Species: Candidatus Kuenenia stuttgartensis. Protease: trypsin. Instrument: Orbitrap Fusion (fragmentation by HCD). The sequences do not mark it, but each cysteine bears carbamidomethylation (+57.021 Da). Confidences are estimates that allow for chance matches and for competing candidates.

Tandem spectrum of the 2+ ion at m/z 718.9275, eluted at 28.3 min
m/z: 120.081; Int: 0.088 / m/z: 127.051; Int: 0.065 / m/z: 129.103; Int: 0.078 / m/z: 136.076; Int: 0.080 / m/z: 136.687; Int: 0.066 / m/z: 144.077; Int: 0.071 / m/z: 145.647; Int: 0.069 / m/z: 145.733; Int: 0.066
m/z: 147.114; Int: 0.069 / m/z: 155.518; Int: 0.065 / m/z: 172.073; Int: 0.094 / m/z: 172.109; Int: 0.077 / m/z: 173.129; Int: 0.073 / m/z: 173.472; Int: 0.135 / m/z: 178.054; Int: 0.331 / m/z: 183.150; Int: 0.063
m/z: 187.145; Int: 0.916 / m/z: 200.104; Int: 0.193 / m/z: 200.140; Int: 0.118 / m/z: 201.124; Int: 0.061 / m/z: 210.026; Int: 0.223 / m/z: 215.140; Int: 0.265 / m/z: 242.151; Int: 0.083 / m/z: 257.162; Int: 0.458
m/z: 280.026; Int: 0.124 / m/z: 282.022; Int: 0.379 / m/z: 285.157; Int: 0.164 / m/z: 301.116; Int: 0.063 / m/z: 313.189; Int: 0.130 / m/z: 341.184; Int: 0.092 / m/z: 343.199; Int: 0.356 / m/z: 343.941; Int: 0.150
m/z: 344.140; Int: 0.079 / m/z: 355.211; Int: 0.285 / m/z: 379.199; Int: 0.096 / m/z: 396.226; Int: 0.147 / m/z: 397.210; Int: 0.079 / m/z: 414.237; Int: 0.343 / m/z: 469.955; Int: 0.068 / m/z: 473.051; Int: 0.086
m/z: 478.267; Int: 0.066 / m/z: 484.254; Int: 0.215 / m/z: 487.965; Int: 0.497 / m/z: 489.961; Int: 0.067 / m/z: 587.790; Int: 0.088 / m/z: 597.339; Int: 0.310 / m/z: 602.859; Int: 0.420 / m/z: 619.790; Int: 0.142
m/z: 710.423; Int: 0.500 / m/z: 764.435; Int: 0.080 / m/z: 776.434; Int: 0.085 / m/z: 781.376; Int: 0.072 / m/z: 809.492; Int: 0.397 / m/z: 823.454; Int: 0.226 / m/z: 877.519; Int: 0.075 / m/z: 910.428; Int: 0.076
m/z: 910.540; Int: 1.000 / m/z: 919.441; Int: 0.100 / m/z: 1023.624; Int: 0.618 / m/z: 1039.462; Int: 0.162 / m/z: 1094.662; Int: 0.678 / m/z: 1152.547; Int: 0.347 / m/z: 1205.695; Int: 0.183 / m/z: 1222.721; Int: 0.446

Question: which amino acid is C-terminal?
K = lysine.

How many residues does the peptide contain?
A total of 13 residues.

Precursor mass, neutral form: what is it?
The m/z less the proton mass (1.00728), all multiplied by 2, is 1435.840 Da.

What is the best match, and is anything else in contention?
TIQALTVILEHAK
Certainty: near certain, 99%

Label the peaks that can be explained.
y1 = 147.114, y3 = 355.211, y4 = 484.254, y5 = 597.339, y6 = 710.423, y7 = 809.492, y8 = 910.540, y9 = 1023.624, y10 = 1094.662, y11 = 1222.721, b2 = 215.140, b3 = 343.199, b4 = 414.237, y1-H2O = 129.103, y2-H2O = 200.140, y2-NH3 = 201.124, y11-NH3 = 1205.695, y11-H2O 2+ = 602.859, b4-H2O = 396.226, b4-NH3 = 397.210, a2 = 187.145, internal-QA-CO = 172.109, internal-QA = 200.104, internal-IQ = 242.151, internal-IQA = 313.189